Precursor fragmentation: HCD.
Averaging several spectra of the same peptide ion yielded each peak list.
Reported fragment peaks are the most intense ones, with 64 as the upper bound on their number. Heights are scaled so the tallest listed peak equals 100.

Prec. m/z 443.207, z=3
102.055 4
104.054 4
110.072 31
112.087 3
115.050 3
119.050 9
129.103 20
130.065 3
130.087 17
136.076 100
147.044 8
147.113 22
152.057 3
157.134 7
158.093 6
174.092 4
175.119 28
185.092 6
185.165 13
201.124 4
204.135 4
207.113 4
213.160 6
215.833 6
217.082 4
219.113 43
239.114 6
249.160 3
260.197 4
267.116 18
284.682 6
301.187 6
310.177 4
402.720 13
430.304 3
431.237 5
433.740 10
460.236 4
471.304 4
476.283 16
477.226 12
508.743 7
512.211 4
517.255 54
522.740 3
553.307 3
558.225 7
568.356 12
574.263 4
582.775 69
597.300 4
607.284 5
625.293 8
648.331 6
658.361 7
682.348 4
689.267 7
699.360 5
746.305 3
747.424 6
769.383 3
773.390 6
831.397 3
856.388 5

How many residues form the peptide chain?
It contains 11 residues.

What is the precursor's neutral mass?
1326.599 Da, where the mass equals 3 times (m/z − 1.00728).

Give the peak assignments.
m/z 175.12: y1 +R
m/z 476.28: y4 +TSI
m/z 648.33: y6 +GD
m/z 402.72: y7^2 +R
m/z 460.24: y8^2 +D
m/z 517.26: y9^2 +N
m/z 582.78: y10^2 +M
m/z 158.09: y1-NH3
m/z 508.74: y9-NH3^2
m/z 267.12: a2
m/z 201.12: internal SI
m/z 217.08: internal DT
m/z 104.05: immonium M
m/z 112.09: immonium R-NH3
m/z 136.08: immonium Y

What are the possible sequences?
1. YMNDRGDTSIR - 99%

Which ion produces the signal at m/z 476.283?
The signal at m/z 476.283 is annotated y4: the last 4 residues (TSIR), charge 1+.

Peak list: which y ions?
y1, y4, y6, y7, y8, y9 and y10.

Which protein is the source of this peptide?
UvrABC system protein A (uvrA, P0A698), residues 360 to 370.

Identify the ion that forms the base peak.
The peak at m/z 136.076 is the ion immonium Y, which here means the immonium ion of tyrosine.